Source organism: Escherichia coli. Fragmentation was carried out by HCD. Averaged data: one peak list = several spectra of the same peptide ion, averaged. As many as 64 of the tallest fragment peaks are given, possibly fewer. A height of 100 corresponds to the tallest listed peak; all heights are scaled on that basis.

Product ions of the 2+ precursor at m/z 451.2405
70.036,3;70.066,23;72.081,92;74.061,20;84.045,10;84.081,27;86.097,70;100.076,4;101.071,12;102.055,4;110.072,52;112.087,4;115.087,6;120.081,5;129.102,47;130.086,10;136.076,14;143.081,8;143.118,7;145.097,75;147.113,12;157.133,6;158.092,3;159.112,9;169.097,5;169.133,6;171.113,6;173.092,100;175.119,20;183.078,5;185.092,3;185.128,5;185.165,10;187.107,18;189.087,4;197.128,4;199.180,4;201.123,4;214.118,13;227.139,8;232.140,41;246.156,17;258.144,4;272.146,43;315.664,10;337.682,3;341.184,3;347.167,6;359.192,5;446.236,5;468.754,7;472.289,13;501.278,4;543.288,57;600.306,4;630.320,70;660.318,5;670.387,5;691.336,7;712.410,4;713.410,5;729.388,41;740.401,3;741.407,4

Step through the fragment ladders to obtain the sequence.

The precursor m/z of 451.2405 at charge 2+ translates to a neutral mass of 900.466 Da.

In the y series, reading runs from the C-terminus and begins at water plus a proton (19.018):
y1 175.119: +156.101 = R
y2 232.140: +57.021 = G
y3 347.167: +115.027 = D
y4 446.236: +99.069 = V
y5 543.288: +97.052 = P
y6 630.320: +87.032 = S
y7 729.388: +99.068 = V
From the end of the y ladder to the whole peptide (MH+): 172.09 = a gap that fits A + T (order open)

The b ions, taken from the N-terminus, build up from a proton (1.007):
b2 173.092: +172.085 = a gap that fits A + T (order open)
b4 359.192: +186.100 = a gap that fits S + V (order open)

So far the sequence reads (172.085 Da)VSPVDGR, with masses in place of the unread parts.

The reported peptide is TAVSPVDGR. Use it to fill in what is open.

TA accounts for the 172.085 gap (calc. 172.085).
Its calculated mass is 900.466 Da, and the precursor gives 900.466.

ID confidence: 0.99
Annotation:
b2	173.092
immonium V	72.081
a2	145.097
y6	630.320
y5	543.288
y5^2+	272.146
y2	232.140
y7	729.388
immonium P	70.066
y1	175.119
a1	74.061
internal-VS	187.107
y6^2+	315.664
internal-VS-CO	159.112
internal-AV-CO	143.118
y3	347.167
internal-PV-CO	169.133
internal-AV	171.113
y4	446.236
internal-VS-H2O	169.097
b4	359.192
internal-PV	197.128
immonium R-NH3	112.087
internal-AVS	258.144
y1-NH3	158.092
internal-SP	185.092
b4-H2O	341.184